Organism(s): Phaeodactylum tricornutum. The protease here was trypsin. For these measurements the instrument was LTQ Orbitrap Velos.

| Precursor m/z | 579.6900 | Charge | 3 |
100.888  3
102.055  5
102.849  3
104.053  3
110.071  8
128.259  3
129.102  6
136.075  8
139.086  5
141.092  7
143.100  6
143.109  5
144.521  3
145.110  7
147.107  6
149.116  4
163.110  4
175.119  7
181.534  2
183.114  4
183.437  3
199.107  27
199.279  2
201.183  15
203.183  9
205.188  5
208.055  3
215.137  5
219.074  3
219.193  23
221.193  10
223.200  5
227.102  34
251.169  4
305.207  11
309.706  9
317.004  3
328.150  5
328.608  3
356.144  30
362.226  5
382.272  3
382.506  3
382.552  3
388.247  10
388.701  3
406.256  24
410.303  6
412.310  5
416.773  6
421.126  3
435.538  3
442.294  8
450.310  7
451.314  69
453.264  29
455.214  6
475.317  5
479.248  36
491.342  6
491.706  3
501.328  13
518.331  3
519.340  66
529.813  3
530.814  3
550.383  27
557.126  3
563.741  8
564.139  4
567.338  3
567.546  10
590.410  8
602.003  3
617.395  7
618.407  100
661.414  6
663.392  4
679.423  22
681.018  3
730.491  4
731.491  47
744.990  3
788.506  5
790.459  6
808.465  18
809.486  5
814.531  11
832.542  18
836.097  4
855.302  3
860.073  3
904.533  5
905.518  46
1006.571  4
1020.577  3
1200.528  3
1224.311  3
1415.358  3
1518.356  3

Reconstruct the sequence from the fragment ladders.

Since the precursor at m/z 579.6900 has charge 3+, its neutral mass is 1736.048 Da.

y ions read from the C-terminal end; the starting point is water plus a proton (19.018):
y1 451.314: +432.296 = K(+304.21)
y2 550.383: +99.069 = V
y3 679.423: +129.040 = perhaps E
y4 808.465: +129.042 = E
y5 905.518: +97.053 = P
y6 1006.571: +101.053 = T
Last y ion to whole peptide (MH+): 730.48 = an open gap

In the b series, reading runs from the N-terminus and begins at a proton (1.007):
b1 406.256: +405.249 = T with the terminal +304.21
b2 519.340: +113.084 = L/I
b3 618.407: +99.067 = V
b4 731.491: +113.084 = L/I
b5 832.542: +101.051 = T

Together the steps give [+304.2054]-TLVLTPE[129.040]VK[+304.2054], with each open stretch written as its mass. I and L are not distinguished.

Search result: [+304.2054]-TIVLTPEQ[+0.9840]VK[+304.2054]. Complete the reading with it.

129.040: Q[+0.9840], 129.043 by calculation
Calculated mass 1736.055 Da; observed 1736.048 Da.

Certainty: very high, 99%
Peak assignments: 102.055 immonium E, 199.107 int TP, 215.137 int LT, 227.102 int PE, 328.150 int TPE, 356.144 int PEQ[+0.9840], 406.256 b1, 451.314 y1, 453.264 y5^2+, 491.342 a2, 501.328 b2-18, 519.340 b2, 550.383 y2, 590.410 a3, 618.407 b3, 661.414 y3-18, 679.423 y3, 731.491 b4, 790.459 y4-18, 808.465 y4, 814.531 b5-18, 832.542 b5, 905.518 y5, 1006.571 y6